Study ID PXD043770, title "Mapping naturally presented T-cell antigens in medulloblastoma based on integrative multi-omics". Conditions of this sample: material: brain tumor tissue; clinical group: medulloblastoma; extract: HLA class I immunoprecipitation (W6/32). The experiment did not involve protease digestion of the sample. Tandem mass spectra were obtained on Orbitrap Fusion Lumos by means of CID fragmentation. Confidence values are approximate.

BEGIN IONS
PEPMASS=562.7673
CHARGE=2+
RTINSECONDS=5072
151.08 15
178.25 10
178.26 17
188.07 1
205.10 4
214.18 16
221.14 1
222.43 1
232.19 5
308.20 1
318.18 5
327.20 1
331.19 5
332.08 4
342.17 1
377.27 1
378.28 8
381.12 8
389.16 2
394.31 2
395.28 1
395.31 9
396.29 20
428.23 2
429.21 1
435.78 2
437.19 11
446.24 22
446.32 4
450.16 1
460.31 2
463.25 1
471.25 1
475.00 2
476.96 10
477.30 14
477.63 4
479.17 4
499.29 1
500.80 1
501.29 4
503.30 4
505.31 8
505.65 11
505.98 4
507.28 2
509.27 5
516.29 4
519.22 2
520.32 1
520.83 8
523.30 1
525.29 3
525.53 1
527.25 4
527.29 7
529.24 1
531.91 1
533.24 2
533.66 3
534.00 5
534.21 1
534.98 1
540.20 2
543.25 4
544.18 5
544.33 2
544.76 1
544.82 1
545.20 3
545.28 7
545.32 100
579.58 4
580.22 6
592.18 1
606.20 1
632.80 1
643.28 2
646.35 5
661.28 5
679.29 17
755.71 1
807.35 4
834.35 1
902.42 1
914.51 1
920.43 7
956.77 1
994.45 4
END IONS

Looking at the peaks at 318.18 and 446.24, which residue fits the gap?
Delta = 128.06; match: glutamine (Q) (residue mass 128.06).

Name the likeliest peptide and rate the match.
SEDFTVQLW
Confidence in the match: very strong

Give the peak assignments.
y1+ +W (205.10), y2+ +L (318.18), y3+ +Q (446.24), y5+ +TV (646.35), b4+ (479.17), b5+ +T (580.22), b6+ +V (679.29), b7+ +Q (807.35), b8+ +L (920.43), y3-H2O+ (428.23), y3-NH3+ (429.21), b6-H2O+ (661.28), b8-H2O+ (902.42)

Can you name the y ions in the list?
y1, y2, y3 and y5.